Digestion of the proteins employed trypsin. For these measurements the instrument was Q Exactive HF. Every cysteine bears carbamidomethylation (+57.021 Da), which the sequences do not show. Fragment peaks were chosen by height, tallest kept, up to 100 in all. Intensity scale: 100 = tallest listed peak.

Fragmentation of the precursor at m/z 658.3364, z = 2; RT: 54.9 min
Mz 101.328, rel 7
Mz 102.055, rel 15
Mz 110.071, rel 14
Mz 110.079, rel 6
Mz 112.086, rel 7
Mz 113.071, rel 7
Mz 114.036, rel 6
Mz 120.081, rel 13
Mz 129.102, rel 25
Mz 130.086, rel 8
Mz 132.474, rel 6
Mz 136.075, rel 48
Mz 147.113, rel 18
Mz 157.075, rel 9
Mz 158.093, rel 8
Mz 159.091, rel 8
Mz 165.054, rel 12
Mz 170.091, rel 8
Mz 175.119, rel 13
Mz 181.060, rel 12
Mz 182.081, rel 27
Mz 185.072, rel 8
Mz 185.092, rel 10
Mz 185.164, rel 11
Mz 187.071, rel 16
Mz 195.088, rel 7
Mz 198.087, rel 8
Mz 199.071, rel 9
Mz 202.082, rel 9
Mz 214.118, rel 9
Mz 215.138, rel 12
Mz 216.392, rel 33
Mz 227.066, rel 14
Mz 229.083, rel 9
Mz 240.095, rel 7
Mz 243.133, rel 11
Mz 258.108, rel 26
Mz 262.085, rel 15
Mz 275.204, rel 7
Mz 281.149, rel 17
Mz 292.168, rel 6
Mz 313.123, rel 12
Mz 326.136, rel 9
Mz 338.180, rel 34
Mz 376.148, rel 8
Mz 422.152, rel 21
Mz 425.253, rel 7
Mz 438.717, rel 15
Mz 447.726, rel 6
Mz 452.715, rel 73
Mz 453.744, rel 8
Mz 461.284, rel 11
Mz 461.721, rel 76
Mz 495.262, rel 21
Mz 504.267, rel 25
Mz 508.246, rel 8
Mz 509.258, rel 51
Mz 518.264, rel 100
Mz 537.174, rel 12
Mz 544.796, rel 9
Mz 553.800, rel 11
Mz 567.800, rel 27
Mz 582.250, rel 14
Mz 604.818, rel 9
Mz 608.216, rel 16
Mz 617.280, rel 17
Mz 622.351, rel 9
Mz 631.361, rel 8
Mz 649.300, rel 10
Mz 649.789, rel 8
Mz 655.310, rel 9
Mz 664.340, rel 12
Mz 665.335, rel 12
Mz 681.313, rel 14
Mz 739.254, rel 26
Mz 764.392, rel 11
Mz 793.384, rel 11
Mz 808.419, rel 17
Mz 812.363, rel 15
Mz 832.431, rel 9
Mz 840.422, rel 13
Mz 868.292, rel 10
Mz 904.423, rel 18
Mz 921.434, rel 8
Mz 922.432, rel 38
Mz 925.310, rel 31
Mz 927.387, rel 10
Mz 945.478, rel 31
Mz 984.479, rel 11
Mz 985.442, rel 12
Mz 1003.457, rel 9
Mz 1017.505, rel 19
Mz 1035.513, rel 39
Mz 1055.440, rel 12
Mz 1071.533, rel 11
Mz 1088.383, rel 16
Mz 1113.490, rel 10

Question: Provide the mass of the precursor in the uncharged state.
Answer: With 1.00728 as the proton mass, (m/z − 1.00728) × 2 = 1314.658 Da.

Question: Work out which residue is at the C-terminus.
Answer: Tyrosine, Y.

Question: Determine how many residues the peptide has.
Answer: Residues: 11.

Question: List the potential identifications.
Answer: EGAIHREELVY (confidence 99%)

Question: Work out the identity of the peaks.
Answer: {"518.264": "b9++", "461.721": "b8++", "452.715": "b8-H2O++", "509.258": "b9-H2O++", "136.075": "imm. Y", "1035.513": "b9", "922.432": "b8", "945.478": "y7", "182.081": "y1", "567.800": "b10++", "258.108": "b3", "1017.505": "b9-H2O", "904.423": "b8-H2O", "808.419": "y6", "281.149": "y2", "187.071": "b2", "102.055": "a1", "110.071": "imm. H", "215.138": "internal-EL-CO", "793.384": "b7", "243.133": "internal-EL", "508.246": "b5", "240.095": "b3-H2O", "112.086": "imm. R-NH3"}

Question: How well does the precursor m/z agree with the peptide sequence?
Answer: +1.1 ppm, based on a calculated m/z of 658.3357.

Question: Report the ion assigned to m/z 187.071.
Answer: m/z 187.071 is identified as b2, representing the first 2 residues (EG), charge 1+.

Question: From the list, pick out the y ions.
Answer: y1, y2, y6 and y7.